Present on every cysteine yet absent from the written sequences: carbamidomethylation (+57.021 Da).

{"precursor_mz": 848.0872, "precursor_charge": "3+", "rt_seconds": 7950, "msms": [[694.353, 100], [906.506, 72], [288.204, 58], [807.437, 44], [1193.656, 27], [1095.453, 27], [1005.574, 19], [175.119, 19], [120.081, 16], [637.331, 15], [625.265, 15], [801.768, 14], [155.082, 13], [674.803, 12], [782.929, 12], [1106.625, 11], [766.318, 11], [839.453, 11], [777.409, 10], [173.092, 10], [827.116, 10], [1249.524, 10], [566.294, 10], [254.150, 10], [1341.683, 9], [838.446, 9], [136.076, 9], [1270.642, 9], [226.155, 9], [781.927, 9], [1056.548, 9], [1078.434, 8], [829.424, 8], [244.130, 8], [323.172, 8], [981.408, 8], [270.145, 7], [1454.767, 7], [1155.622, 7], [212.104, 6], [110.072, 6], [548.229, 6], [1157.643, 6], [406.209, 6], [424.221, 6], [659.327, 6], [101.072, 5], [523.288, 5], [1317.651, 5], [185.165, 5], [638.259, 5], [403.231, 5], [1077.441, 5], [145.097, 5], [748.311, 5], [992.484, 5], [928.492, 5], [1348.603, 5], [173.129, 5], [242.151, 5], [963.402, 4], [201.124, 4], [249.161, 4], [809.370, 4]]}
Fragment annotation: 175.119 [y1 +R]; 288.204 [y2 +L]; 403.231 [y3 +D]; 566.294 [y4 +Y]; 637.331 [y5 +A]; 694.353 [y6 +G]; 807.437 [y7 +L]; 906.506 [y8 +V]; 1005.574 [y9 +V]; 1106.625 [y10 +T]; 1193.656 [y11 +S]; 173.092 [b2 +TA]; 244.130 [b3 +A]; 638.259 [b6 +SCF]; 766.318 [b7 +Q]; 981.408 [b9 +SQ]; 1095.453 [b10 +N]; 1249.524 [b12 +PG]; 1348.603 [b13 +V]; 155.082 [b2-H2O]; 748.311 [b7-H2O]; 963.402 [b9-H2O]; 1077.441 [b10-H2O]; 1078.434 [b10-NH3]; 145.097 [a2]; 173.129 [internal TV-CO]; 201.124 [internal TV]; 212.104 [internal NP]; 242.151 [internal LGA]; 254.150 [internal PGV]; 101.072 [imm(Q)]; 120.081 [imm(F)]; 136.076 [imm(Y)]
Candidate: TAASCFQSQNPGVSTVVLGAYDLR picked at isotope +1
ID confidence: probable
Molecular formula: C109H173N31O37S
Calculated monoisotopic mass: 2540.2329 Da
Bond coverage: 18 of 23
Protein's organism: Homo sapiens
Precursor neutral mass: 2541.240 Da (M+1 peak)

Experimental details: Sample from Homo sapiens. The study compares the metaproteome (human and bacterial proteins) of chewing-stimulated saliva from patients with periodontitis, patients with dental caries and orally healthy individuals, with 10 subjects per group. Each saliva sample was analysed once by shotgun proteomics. Recorded for this sample: material: stimulated saliva; extract: LysC and trypsin digest; method: nano-LC C18 reversed phase, Q Exactive HF, top12 DDA HCD. Acquired with HCD fragmentation.